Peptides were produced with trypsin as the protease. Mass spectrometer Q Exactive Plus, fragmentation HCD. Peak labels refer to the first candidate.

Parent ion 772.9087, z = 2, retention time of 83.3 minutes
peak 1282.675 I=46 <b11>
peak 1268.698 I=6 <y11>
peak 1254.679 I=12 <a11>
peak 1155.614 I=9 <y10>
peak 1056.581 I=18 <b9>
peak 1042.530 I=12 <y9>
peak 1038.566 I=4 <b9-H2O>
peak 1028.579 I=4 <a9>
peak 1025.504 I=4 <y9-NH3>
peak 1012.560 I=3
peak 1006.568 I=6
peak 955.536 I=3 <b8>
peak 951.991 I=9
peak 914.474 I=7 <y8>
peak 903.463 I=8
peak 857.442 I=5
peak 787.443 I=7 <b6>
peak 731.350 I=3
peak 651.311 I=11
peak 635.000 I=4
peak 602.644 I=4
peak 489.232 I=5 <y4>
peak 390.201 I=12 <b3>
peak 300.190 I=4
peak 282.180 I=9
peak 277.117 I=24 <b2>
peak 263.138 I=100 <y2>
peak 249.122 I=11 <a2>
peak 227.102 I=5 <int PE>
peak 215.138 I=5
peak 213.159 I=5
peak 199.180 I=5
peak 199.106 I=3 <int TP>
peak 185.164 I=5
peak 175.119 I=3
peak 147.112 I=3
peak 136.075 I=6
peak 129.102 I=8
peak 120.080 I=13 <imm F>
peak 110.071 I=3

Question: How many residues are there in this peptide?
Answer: The peptide is 13 residues long.

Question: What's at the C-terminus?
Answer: Phenylalanine, F.

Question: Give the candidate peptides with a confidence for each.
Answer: FELIQRPATPEPF, probability 99%

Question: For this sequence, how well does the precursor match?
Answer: The calculated value is m/z 772.9090, and the resulting error is -0.4 ppm.

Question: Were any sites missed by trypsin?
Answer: None present.

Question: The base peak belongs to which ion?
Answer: For m/z 263.138, the assignment is y2: the last 2 residues (PF), charge 1+.

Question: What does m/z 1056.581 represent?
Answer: m/z 1056.581 = b9; the first 9 residues (FELIQRPAT), charge 1+.